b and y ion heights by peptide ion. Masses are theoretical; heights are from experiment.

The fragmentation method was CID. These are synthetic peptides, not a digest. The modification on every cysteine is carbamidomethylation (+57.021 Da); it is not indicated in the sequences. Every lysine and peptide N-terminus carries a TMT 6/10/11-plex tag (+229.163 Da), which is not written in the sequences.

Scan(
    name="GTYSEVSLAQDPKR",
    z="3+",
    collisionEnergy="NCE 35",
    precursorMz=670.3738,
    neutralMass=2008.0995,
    mz_array=[287.192, 315.218, 372.732, 388.239, 436.761, 472.280, 528.822, 551.303, 572.338, 621.872, 629.430, 638.335, 686.393, 729.909, 744.457, 767.377, 811.441, 861.965, 866.446, 872.515, 918.001, 943.552, 953.478, 1066.562, 1137.599, 1143.668, 1265.657, 1380.684],
    intensity_array=[1, 100, 2, 2, 1, 11, 3, 4, 3, 14, 16, 5, 2, 4, 3, 17, 5, 5, 7, 3, 17, 4, 7, 4, 4, 2, 2, 37],
    assignment=["b1", "y3^2", "y4^2", "b2", "y5^2", "y6^2", "y7^2", "b3", "y8^2", "y9^2", "y3", "b4", "y10^2", "y11^2", "y4", "b5", "y12^2", "y13^2", "b6", "y5", "b13^2", "y6", "b7", "b8", "b9", "y8", "b10", "b11"]
)

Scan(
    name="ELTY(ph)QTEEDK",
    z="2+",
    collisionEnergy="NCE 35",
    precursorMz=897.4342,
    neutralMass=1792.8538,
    mz_array=[359.213, 376.276, 472.297, 491.303, 573.345, 620.345, 718.331, 749.388, 816.374, 850.436, 944.433, 978.494, 1045.480, 1174.523, 1221.524, 1303.566, 1322.571, 1418.593, 1435.656],
    intensity_array=[41, 100, 29, 25, 17, 32, 5, 18, 11, 30, 20, 13, 4, 20, 17, 25, 34, 99, 33],
    assignment=["b1", "y1", "b2", "y2", "b3", "y3", "y9^2", "y4", "b4", "y5", "b5", "y6", "b6", "b7", "y7", "b8", "y8", "b9", "y9"]
)

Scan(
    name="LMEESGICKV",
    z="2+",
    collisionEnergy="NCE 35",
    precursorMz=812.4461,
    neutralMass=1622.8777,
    mz_array=[343.254, 446.760, 474.295, 475.344, 575.802, 603.337, 635.375, 641.323, 732.380, 748.459, 753.907, 805.480, 819.412, 876.433, 892.512, 989.518, 1021.555, 1149.548, 1150.598, 1281.638],
    intensity_array=[21, 3, 19, 10, 1, 27, 30, 1, 43, 10, 100, 16, 8, 18, 41, 19, 32, 9, 27, 39],
    assignment=["b1", "y6^2", "b2", "y2", "y8^2", "b3", "y3", "y9^2", "b4", "y4", "b9^2", "y5", "b5", "b6", "y6", "b7", "y7", "b8", "y8", "y9"]
)

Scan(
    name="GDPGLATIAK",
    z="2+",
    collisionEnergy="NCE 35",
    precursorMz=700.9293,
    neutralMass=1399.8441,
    mz_array=[287.192, 376.276, 402.219, 447.313, 556.293, 557.837, 560.397, 661.445, 669.377, 732.482, 740.414, 841.462, 845.566, 954.546, 999.640, 1025.583, 1114.667],
    intensity_array=[5, 9, 92, 12, 2, 2, 6, 9, 10, 9, 6, 4, 3, 5, 100, 5, 2],
    assignment=["b1", "y1", "b2", "y2", "b4", "y9^2", "y3", "y4", "b5", "y5", "b6", "b7", "y6", "b8", "y8", "b9", "y9"]
)

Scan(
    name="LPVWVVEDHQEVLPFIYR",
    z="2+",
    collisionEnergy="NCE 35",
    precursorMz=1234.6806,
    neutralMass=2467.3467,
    mz_array=[343.254, 440.307, 451.266, 539.375, 652.864, 695.388, 725.455, 781.414, 808.472, 824.523, 830.948, 887.490, 907.540, 923.592, 965.497, 1036.583, 1052.634, 1063.557, 1066.093, 1147.625, 1164.641, 1167.661, 1301.700, 1304.720, 1416.727, 1432.779, 1545.770, 1561.821, 1644.838, 1660.890, 1743.906, 1773.974, 1929.986],
    intensity_array=[5, 2, 7, 15, 4, 47, 18, 2, 31, 25, 5, 5, 18, 24, 4, 13, 16, 69, 4, 5, 18, 67, 100, 5, 25, 13, 16, 5, 31, 16, 18, 22, 9],
    assignment=["b1", "b2", "y3", "b3", "b9^2", "y5", "b4", "b11^2", "y6", "b5", "b12^2", "b13^2", "y7", "b6", "y15^2", "y8", "b7", "y17^2", "b16^2", "b17^2", "y9", "b8", "y10", "b9", "y11", "b10", "y12", "b11", "y13", "b12", "y14", "b13", "y15"]
)

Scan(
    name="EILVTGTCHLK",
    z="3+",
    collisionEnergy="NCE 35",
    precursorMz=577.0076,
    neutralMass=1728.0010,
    mz_array=[313.713, 359.213, 376.276, 393.728, 444.252, 472.297, 472.763, 489.360, 523.287, 585.381, 620.831, 626.419, 629.363, 677.374, 684.449, 685.905, 785.497, 786.449, 842.518, 887.497, 943.566, 944.518, 1045.566, 1103.597],
    intensity_array=[39, 7, 100, 22, 8, 8, 29, 93, 20, 19, 65, 50, 5, 48, 36, 16, 22, 54, 9, 3, 15, 9, 2, 17],
    assignment=["y3^2", "b1", "y1", "y4^2", "y5^2", "b2", "y6^2", "y2", "y7^2", "b3", "b9^2", "y3", "y9^2", "b10^2", "b4", "y10^2", "b5", "y4", "b6", "y5", "b7", "y6", "y7", "b8"]
)

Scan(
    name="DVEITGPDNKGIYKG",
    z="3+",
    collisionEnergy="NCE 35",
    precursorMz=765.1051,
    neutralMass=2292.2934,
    mz_array=[345.197, 433.297, 444.266, 562.366, 573.308, 596.361, 619.387, 676.901, 686.392, 709.445, 725.427, 753.938, 787.440, 792.935, 804.461, 844.461, 849.477, 925.525, 931.009, 941.514, 975.059, 1056.541, 1170.584, 1237.767, 1352.794],
    intensity_array=[14, 5, 5, 5, 20, 10, 100, 1, 13, 3, 12, 13, 7, 6, 17, 5, 8, 9, 4, 1, 3, 22, 1, 1, 2],
    assignment=["b1", "y2", "b2", "y6^2", "b3", "y3", "y7^2", "y8^2", "b4", "y4", "y9^2", "y10^2", "b5", "b11^2", "y11^2", "b6", "b12^2", "y13^2", "b13^2", "b7", "y14^2", "b8", "b9", "y7", "y8"]
)

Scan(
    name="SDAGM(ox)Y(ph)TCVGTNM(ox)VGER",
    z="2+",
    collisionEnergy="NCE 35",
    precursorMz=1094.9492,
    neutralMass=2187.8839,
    mz_array=[317.202, 361.183, 432.229, 440.203, 460.251, 489.737, 503.266, 560.288, 607.287, 620.276, 707.323, 721.330, 741.791, 815.309, 822.377, 843.820, 879.399, 936.852, 950.353, 978.467, 1051.401, 1138.498, 1211.431, 1239.546, 1310.500, 1367.521, 1468.569, 1482.575, 1582.612, 1629.611, 1686.632, 1729.647, 1757.669, 1828.715, 1872.696, 1885.737],
    intensity_array=[6, 15, 100, 1, 10, 3, 23, 13, 10, 1, 11, 12, 2, 31, 13, 2, 61, 10, 25, 25, 27, 15, 11, 13, 38, 9, 3, 8, 6, 11, 20, 4, 49, 11, 4, 3],
    assignment=["b1", "y3", "b2", "y8^2", "y4", "y9^2", "b3", "b4", "y5", "y11^2", "b5", "y6", "y12^2", "y13^2", "y7", "y14^2", "y8", "y16^2", "b6", "y9", "b7", "y10", "b8", "y11", "b9", "b10", "b11", "y12", "b12", "y13", "y14", "b13", "y15", "b14", "y16", "b15"]
)

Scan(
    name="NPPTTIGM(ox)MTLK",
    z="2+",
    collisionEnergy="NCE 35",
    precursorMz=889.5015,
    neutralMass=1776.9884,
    mz_array=[344.213, 376.276, 441.266, 489.360, 570.322, 590.407, 639.366, 669.372, 717.898, 740.414, 853.498, 868.483, 910.520, 925.505, 1038.589, 1139.637, 1188.595, 1240.684, 1289.643, 1337.737, 1402.727, 1434.790],
    intensity_array=[38, 17, 5, 9, 1, 10, 6, 3, 100, 8, 18, 5, 4, 19, 4, 5, 3, 2, 3, 6, 10, 45],
    assignment=["b1", "y1", "b2", "y2", "y8^2", "y3", "b4", "y10^2", "y11^2", "b5", "b6", "y5", "b7", "y6", "y7", "y8", "b9", "y9", "b10", "y10", "b11", "y11"]
)

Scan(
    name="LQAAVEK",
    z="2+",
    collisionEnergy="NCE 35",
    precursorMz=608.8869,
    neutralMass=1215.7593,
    mz_array=[338.216, 343.254, 373.734, 376.276, 437.763, 471.313, 505.318, 542.350, 604.387, 613.387, 675.424, 712.456, 746.461, 841.498, 874.520],
    intensity_array=[3, 69, 9, 100, 3, 71, 54, 66, 24, 19, 52, 45, 65, 60, 92],
    assignment=["y4^2", "b1", "y5^2", "y1", "y6^2", "b2", "y2", "b3", "y3", "b4", "y4", "b5", "y5", "b6", "y6"]
)

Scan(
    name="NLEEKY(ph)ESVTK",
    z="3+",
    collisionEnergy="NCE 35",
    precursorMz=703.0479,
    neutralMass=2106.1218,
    mz_array=[344.213, 376.276, 457.297, 477.323, 536.824, 576.392, 586.340, 658.339, 663.424, 696.881, 715.382, 722.860, 761.402, 766.376, 792.466, 815.910, 825.923, 866.434, 882.465, 1035.496, 1072.640, 1315.670, 1444.713],
    intensity_array=[37, 43, 33, 79, 43, 32, 77, 42, 87, 21, 44, 100, 8, 28, 31, 36, 16, 13, 44, 13, 2, 1, 1],
    assignment=["b1", "y1", "b2", "y2", "b5^2", "y3", "b3", "b6^2", "y4", "y7^2", "b4", "b7^2", "y8^2", "b8^2", "y5", "b9^2", "y9^2", "b10^2", "y10^2", "y6", "b5", "b6", "b7"]
)

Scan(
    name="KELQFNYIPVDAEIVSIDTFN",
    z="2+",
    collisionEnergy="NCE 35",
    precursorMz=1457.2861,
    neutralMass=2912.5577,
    mz_array=[587.428, 696.320, 716.471, 795.388, 829.555, 846.000, 903.514, 939.032, 957.613, 1003.554, 1060.096, 1104.682, 1108.552, 1109.630, 1153.146, 1218.725, 1267.201, 1317.725, 1381.788, 1391.259, 1419.700, 1494.872, 1690.993, 1806.020, 1877.057],
    intensity_array=[2, 2, 4, 1, 4, 4, 15, 5, 8, 19, 28, 6, 1, 28, 4, 12, 10, 4, 39, 4, 5, 100, 7, 14, 3],
    assignment=["b1", "y6", "b2", "y7", "b3", "b10^2", "b11^2", "b12^2", "b4", "b13^2", "b14^2", "b5", "y10", "b15^2", "b16^2", "b6", "b18^2", "b19^2", "b7", "b20^2", "y13", "b8", "b10", "b11", "b12"]
)

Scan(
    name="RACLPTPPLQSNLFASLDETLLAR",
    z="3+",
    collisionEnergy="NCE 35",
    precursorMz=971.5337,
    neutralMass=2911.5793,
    mz_array=[351.711, 359.240, 365.715, 386.271, 414.242, 457.308, 464.765, 472.324, 513.292, 544.801, 561.818, 573.372, 617.339, 618.360, 674.877, 682.390, 702.414, 725.906, 730.423, 782.927, 817.441, 827.476, 839.469, 895.986, 913.003, 928.524, 930.525, 944.512, 948.522, 992.038, 993.039, 1017.557, 1025.576, 1043.563, 1048.580, 1088.595, 1092.089, 1106.093, 1148.631, 1170.615, 1221.138, 1235.663, 1264.165, 1277.680, 1334.223, 1348.747, 1363.772, 1369.741, 1450.804, 1462.790, 1549.822, 1564.847, 1677.931, 1790.965, 1888.017, 1985.070],
    intensity_array=[2, 2, 1, 2, 1, 2, 7, 2, 4, 1, 4, 8, 2, 13, 2, 27, 29, 12, 11, 89, 33, 2, 97, 2, 42, 52, 20, 9, 60, 16, 100, 46, 1, 2, 13, 52, 7, 35, 4, 15, 6, 79, 2, 10, 10, 15, 7, 9, 3, 9, 14, 2, 7, 1, 4, 3],
    assignment=["y6^2", "y3", "b4^2", "b1", "b5^2", "b2", "b6^2", "y4", "b7^2", "y10^2", "b8^2", "y5", "b3", "b9^2", "y12^2", "b10^2", "y6", "b11^2", "b4", "b12^2", "y7", "b5", "b13^2", "y16^2", "b14^2", "b6", "y8", "y17^2", "b15^2", "b16^2", "y18^2", "y9", "b7", "y19^2", "b17^2", "y10", "y20^2", "b18^2", "y21^2", "b19^2", "b20^2", "y11", "y23^2", "b21^2", "b22^2", "y12", "b10", "b23^2", "b11", "y13", "y14", "b12", "b13", "y16", "y17", "y18"]
)